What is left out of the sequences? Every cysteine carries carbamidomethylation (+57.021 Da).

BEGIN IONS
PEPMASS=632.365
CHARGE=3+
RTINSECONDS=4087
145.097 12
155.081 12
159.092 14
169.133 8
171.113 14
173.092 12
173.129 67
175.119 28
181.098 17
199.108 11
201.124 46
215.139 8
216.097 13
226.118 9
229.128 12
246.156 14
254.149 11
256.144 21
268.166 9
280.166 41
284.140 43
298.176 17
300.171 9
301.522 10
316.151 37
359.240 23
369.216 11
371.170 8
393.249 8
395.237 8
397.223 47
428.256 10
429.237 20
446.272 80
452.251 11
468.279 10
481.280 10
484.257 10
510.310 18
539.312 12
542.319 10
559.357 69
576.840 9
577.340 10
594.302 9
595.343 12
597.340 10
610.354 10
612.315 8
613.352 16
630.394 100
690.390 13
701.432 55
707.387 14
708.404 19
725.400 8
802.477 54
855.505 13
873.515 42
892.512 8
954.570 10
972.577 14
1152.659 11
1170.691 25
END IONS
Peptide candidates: {"GASPWLLPTVATAALSLAR": "99%"}
PTMs: none
Elemental formula: C87H143N23O24
Monoisotopic mass: 1894.0676 Da
Matched intensity: 81%
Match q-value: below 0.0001
Protein match: Phosphatidylserine decarboxylase proenzyme (psd, A0ABY6II08)
Protein positions: 21-39
Species: Streptomyces peucetius
Observed mass: 1894.073 Da
Residues the ladder does not order: A2-S3, P4-L6, P8-T9
Explained peaks: 145.10: internal AT-CO, 155.08: internal AT-H2O, 159.09: imm. W, 171.11: internal VA, 173.09: internal AT, 173.13: internal TV-CO, 175.12: y1, 181.10: internal PT-H2O, 199.11: internal PT, 201.12: internal TV, 216.10: b3, 229.13: y2-NH3, 246.16: y2, 256.14: internal PW-CO, 280.17: internal PTV-H2O, 284.14: internal PW, 298.18: internal PTV, 300.17: internal WL, 359.24: y3, 369.22: internal PTVA, 371.17: internal SPW, 397.22: internal PWL, 446.27: y4, 484.26: internal SPWL, 510.31: internal PWLL, 559.36: y5, 576.84: y12-H2O 2+, 577.34: y12-H2O 2+ 13C, 594.30: b6-H2O, 612.32: b6, 613.35: y18 3+, 630.39: y6, 701.43: y7, 707.39: b7-H2O, 708.40: internal PWLLPT, 725.40: b7, 802.48: y8, 855.51: y9-H2O, 873.52: y9, 954.57: y10-H2O, 972.58: y10, 1170.69: y12

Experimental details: The biological source of the sample is Streptomyces peucetius subsp. caesius. Digestion enzyme: trypsin. Recorded with HCD fragmentation (instrument: Q Exactive HF).